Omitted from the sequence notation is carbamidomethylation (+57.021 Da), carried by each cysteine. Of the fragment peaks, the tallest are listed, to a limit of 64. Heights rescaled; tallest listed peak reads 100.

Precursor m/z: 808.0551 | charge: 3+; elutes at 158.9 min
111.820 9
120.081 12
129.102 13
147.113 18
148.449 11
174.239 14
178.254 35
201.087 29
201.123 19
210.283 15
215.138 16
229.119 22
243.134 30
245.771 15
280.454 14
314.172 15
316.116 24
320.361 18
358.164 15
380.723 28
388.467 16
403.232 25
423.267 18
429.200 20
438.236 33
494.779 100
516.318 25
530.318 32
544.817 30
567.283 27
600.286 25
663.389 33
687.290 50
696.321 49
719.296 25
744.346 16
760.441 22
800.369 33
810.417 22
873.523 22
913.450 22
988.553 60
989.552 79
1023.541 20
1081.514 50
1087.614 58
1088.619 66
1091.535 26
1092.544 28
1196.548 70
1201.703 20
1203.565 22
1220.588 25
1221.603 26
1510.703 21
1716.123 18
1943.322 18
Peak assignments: 147.113 y1, 438.236 y3, 567.283 y4, 696.321 y5, 1081.514 y9, 1196.548 y10, 201.087 b2, 316.116 b3, 429.200 b4, 687.290 b6, 800.369 b7, 913.450 b8, 129.102 y1-H2O, 314.172 int. LAE, 358.164 int. EDI
Proposed sequence: AEDIEEILAEIDGSQIEEYQK - 99%
Molecular formula: C104H164N24O42
Calculated mass: 2421.1435 Da
Precursor mass error: -0.0 ppm
Intensity explained: 29%
From protein: EF-hand domain-containing protein (pat-10, G5EF37)
Neutral mass: 2421.143 Da
Residues the ladder does not order: A1-E2, A9-I11, G13-I16, Y19-Q20

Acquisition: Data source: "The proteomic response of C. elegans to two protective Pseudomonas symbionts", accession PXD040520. Species of origin: Caenorhabditis elegans. The sample: material: whole body; genotype: wild type; treatment: Escherichia coli OP50 (control); time: 12 h post L4 (young adult); medium: peptone-free medium plates. Digested with trypsin. The peptide ions were fragmented by HCD; the mass spectrometer was Orbitrap Fusion Lumos.